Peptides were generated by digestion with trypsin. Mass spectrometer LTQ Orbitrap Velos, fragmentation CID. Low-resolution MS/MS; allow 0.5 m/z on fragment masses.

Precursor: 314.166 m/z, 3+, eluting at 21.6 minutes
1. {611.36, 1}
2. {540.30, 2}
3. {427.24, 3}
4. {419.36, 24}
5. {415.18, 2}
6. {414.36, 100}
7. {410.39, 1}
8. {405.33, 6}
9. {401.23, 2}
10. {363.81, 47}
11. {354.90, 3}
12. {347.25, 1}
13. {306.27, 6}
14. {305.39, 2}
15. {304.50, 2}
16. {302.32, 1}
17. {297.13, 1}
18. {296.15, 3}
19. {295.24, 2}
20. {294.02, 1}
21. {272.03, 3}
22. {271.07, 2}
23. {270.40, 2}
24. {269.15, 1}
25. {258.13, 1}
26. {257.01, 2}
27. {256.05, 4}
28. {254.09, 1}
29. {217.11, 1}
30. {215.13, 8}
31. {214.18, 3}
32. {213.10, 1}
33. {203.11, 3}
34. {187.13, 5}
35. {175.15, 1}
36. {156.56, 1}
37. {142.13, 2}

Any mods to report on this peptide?
Negative.

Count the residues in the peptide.
The peptide has 8 residues.

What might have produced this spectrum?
{"ITDALDHR": 0.99}

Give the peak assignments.
187.13 -> a2, 214.18 -> y3++, 215.13 -> b2, 295.24 -> y2-NH3, 363.81 -> y6++, 414.36 -> y7++, 427.24 -> y3

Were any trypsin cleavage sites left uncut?
No missed cleavages.

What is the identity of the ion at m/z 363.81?
m/z 363.81: y6++, the last 6 residues (DALDHR), charge 2+.

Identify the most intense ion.
The signal at m/z 414.36 corresponds to y7++, namely the last 7 residues (TDALDHR), charge 2+.

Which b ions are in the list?
b2.